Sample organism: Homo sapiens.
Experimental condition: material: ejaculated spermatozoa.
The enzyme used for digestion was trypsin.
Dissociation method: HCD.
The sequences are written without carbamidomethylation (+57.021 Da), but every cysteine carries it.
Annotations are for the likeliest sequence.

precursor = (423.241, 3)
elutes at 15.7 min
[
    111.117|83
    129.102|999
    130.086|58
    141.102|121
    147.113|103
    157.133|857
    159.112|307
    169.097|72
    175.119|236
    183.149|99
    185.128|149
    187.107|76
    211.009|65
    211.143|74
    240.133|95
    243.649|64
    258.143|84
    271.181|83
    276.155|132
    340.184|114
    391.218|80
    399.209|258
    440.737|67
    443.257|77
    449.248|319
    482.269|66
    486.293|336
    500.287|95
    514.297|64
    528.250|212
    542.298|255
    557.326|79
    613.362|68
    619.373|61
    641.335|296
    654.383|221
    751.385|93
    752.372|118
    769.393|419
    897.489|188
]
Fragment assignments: 157.133 (a2); 159.112 (internal-SV-CO); 169.097 (internal-SV-H2O); 175.119 (y1); 185.128 (b2); 187.107 (internal-SV); 399.209 (y3); 440.737 (y7-NH3²⁺); 443.257 (internal-SVKQ); 449.248 (y7²⁺); 528.250 (y4); 542.298 (y9²⁺); 641.335 (y5); 751.385 (y6-H2O); 752.372 (y6-NH3); 769.393 (y6); 897.489 (y7)
Shortlist:
* ALSVKQLESHR (99%)
Modified residues: none
Elemental formula: C54H94N18O17
Cleavages seen: 7 of 10
Protein match: A-kinase anchor protein 4 (AKAP4, Q5JQC9)
Species: Homo sapiens
Precursor neutral mass: 1266.701 Da
Residues whose order the peaks leave open: A1-L2, S3-V4, S9-H10